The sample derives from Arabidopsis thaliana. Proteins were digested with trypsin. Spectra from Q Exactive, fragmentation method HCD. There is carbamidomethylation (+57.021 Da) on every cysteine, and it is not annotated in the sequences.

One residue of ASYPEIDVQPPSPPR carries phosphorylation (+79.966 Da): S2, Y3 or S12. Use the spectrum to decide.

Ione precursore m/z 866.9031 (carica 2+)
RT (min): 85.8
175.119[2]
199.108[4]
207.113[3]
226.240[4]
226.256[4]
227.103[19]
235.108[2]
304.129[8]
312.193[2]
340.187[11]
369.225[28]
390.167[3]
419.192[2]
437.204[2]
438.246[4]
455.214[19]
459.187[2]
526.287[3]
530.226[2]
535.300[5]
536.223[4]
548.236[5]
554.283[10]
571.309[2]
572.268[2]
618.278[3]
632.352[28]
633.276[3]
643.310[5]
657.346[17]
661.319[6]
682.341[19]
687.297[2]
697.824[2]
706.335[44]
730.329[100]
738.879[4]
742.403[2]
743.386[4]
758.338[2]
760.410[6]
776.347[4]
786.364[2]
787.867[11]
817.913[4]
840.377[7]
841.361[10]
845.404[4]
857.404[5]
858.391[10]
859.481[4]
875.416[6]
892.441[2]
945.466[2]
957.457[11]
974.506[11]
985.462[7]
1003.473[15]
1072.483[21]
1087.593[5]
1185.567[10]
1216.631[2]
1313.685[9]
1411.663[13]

Putting the modification on S12 matches y12++ at 706.335, y6 at 730.329 and y9 at 1072.483; putting it on Y3 does not. The assignment to S12 agrees with y12++ at 706.335, y6 at 730.329 and y9 at 1072.483, while the assignment to S2 does not. Assigned site S12: ASYPEIDVQPPS[+79.9663]PPR.

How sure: 0.99
Peak identities: y1 (175.12), internal PE-CO (199.11), internal PE (227.10), b3-H2O (304.13), internal PEI (340.19), y3 (369.23), internal YPE (390.17), b4 (419.19), y4-H3PO4 (438.25), internal PEID (455.21), b5-H2O (530.23), y5-H3PO4 (535.30), y4 (536.22), b5 (548.24), internal PEIDV (554.28), y6-H3PO4 (632.35), y5 (633.28), b6-H2O (643.31), y12-H3PO4++ (657.35), b6 (661.32), internal PEIDVQ (682.34), y12-NH3++ (697.82), y12++ (706.34), y6 (730.33), y13-H3PO4++ (738.88), b7-H2O (758.34), y7-H3PO4 (760.41), b7 (776.35), y13++ (787.87), precursor-H3PO4++ (817.91), y7-H2O (840.38), y7-NH3 (841.36), b8-H2O (857.40), y7 (858.39), y8-H3PO4 (859.48), b8 (875.42), y8 (957.46), y9-H3PO4 (974.51), b9-H2O (985.46), b9 (1003.47), y9 (1072.48), y10-H3PO4 (1087.59), y10 (1185.57), y11-H3PO4 (1216.63), y12-H3PO4 (1313.69), y12 (1411.66)